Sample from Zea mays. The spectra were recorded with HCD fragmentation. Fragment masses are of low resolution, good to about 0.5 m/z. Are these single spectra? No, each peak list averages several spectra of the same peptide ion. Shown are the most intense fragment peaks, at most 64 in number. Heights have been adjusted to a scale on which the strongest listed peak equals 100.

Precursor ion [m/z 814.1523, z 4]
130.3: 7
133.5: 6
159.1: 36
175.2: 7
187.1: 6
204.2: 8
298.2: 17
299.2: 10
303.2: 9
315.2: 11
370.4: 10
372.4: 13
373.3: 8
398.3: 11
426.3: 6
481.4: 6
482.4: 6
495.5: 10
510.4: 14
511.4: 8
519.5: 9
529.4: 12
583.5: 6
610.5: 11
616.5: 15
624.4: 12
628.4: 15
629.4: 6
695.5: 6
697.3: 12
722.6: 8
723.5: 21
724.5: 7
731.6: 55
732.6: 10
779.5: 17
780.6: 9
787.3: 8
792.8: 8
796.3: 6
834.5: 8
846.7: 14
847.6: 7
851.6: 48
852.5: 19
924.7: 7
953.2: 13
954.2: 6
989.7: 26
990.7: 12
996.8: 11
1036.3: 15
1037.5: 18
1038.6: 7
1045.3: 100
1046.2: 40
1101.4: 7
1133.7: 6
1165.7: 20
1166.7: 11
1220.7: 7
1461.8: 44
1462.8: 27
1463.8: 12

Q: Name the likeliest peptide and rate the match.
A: GTTHLNVQWQPSGGVTEPGSSGSPIYSPEKR
Assignment confidence: confident
Alternative assignments: none in contention

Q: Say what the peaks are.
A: 175.2 (y1), 303.2 (y2), 529.4 (y4), 616.5 (y5), 779.5 (y6), 989.7 (y8), 495.5 (y8++), 1133.7 (y10), 1220.7 (y11), 1461.8 (y14), 731.6 (y14++), 846.7 (y16++), 924.7 (y18++), 953.2 (y19++), 996.8 (y20++), 1045.3 (y21++), 697.3 (y21+++), 510.4 (b5), 624.4 (b6), 723.5 (b7), 851.6 (b8), 426.3 (b8++), 1037.5 (b9), 519.5 (b9++), 1165.7 (b10), 583.5 (b10++), 1036.3 (y21-H2O++), 834.5 (b8-NH3), 695.5 (a7), 724.5 (b7 isotope), 780.6 (y6 isotope), 852.5 (b8 isotope), 990.7 (y8 isotope), 1038.6 (b9 isotope), 1166.7 (b10 isotope), 1462.8 (y14 isotope)